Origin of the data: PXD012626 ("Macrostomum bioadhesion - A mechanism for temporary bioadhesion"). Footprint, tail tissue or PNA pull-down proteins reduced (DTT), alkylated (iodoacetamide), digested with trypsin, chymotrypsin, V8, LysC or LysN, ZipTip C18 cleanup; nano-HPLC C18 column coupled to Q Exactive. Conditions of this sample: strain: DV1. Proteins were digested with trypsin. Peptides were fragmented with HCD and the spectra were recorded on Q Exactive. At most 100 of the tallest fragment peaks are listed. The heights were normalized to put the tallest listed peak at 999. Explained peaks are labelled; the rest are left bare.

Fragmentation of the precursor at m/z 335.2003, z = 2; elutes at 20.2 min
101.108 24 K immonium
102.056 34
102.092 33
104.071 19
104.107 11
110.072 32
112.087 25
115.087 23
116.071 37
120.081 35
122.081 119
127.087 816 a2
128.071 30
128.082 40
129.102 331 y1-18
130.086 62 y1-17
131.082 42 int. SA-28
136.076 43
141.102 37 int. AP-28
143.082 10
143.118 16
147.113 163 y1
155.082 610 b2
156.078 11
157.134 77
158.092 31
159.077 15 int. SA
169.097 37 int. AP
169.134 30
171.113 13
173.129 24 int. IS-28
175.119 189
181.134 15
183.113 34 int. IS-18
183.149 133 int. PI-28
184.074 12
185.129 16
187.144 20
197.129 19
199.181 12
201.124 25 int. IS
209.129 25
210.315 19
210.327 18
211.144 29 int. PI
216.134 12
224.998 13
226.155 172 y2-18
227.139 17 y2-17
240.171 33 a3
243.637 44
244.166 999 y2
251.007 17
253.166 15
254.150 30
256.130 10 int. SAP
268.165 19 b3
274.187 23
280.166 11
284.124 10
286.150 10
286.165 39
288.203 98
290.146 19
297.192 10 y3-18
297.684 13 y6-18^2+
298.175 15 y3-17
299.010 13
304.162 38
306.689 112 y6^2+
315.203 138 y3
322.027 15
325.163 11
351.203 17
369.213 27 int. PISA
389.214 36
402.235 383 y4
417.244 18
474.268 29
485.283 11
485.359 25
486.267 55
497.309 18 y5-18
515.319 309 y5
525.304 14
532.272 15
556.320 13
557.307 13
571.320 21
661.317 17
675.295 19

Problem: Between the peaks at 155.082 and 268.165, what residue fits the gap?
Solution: The interval measures 113.083 and matches leucine or isoleucine (L/I), residue mass 113.084.

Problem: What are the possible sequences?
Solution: GPISAPK (99%)